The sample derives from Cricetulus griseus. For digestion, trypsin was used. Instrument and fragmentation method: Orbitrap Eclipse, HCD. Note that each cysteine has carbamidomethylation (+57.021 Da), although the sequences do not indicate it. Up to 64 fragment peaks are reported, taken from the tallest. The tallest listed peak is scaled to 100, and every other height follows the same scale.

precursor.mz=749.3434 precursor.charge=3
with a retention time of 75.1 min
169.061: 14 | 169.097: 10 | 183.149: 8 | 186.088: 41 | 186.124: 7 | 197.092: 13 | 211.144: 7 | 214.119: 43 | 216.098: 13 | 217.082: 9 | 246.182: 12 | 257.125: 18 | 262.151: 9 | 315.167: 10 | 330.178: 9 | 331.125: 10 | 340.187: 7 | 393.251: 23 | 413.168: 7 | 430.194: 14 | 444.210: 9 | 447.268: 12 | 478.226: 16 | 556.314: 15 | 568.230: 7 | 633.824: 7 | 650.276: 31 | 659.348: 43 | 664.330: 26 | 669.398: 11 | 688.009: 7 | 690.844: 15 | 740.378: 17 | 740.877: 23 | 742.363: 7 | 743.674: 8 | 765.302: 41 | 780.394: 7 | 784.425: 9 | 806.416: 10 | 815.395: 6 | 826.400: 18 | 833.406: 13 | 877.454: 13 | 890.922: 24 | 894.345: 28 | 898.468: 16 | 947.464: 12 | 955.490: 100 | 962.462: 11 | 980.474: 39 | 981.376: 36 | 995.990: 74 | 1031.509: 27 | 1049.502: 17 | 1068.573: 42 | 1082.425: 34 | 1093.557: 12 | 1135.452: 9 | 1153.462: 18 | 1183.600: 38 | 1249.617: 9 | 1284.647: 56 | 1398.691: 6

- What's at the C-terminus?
  R, arginine.

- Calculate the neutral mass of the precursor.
  2245.008 Da, calculated as (m/z − 1.00728) × 3.

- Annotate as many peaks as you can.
  765.302 [y7] | 980.474 [b8] | 981.376 [y9] | 1082.425 [y10] | 650.276 [y6] | 894.345 [y8] | 1153.462 [y11] | 478.226 [y4] | 833.406 [b7] | 1093.557 [b9] | 962.462 [b8-H2O] | 262.151 [y2] | 1135.452 [y11-H2O] | 743.674 [parent-NH3 3+] | 568.230 [y11-H2O 2+] | 815.395 [b7-H2O]

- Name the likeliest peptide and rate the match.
  EALKEFDFLATSEDGDSESR, probability 99%
Probably co-isolated: VNTDLGNDLYFVK, charge 2, m/z 749.39; its peaks: 214.119 [b2] | 246.182 [y2] | 315.167 [b3] | 393.251 [y3] | 430.194 [b4] | 556.314 [y4] | 669.398 [y5] | 784.425 [y6] | 898.468 [y7] | 955.490 [y8] | 1068.573 [y9] | 1183.600 [y10] | 1284.647 [y11] | 1398.691 [y12]